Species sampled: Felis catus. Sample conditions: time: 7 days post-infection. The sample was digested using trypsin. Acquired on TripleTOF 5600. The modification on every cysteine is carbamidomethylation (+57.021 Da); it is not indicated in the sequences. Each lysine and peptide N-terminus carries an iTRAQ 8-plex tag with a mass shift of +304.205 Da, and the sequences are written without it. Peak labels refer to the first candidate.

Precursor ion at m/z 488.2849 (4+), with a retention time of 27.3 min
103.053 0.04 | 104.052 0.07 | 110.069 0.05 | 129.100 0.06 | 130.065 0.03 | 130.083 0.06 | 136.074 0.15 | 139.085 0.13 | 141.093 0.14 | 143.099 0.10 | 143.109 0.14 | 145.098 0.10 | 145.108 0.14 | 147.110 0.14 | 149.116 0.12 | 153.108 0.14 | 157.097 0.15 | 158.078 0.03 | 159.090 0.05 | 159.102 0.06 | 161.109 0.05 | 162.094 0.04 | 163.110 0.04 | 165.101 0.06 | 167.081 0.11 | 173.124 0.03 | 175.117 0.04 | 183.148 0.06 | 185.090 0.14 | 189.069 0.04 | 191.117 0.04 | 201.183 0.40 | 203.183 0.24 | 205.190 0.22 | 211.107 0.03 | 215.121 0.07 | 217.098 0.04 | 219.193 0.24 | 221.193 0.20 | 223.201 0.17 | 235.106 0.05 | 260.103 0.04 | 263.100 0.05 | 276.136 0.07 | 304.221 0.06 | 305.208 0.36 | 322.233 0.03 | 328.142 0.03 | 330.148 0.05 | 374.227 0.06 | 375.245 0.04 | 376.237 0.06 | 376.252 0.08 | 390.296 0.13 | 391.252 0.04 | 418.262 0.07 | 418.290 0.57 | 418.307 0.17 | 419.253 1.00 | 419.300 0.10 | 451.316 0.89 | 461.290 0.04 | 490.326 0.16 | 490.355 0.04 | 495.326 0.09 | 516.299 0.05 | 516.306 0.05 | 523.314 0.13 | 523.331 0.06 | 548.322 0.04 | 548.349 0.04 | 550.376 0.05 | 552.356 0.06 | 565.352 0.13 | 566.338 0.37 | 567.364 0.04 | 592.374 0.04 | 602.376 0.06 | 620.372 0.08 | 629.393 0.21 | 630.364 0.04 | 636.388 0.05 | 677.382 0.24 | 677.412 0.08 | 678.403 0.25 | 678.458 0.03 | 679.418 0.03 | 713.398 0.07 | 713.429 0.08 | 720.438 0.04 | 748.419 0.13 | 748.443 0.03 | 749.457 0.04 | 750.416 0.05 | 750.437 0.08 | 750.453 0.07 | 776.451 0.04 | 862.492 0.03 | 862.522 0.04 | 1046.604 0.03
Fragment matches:
- 451.32: y1
- 565.35: y2
- 862.52: y5
- 1046.60: y7
- 419.25: b1
- 516.31: b2
- 629.39: b3
- 776.45: b4
- 548.32: y2-17
- 748.44: y4-17
- 374.23: y4-18^2+
- 391.25: a1
- 305.21: tag ion
Proposed sequence: NPLFQPSPSLNK [very high]
Explained intensity: 26%
Cleavages seen: 8 of 11
Protein's organism: Felis catus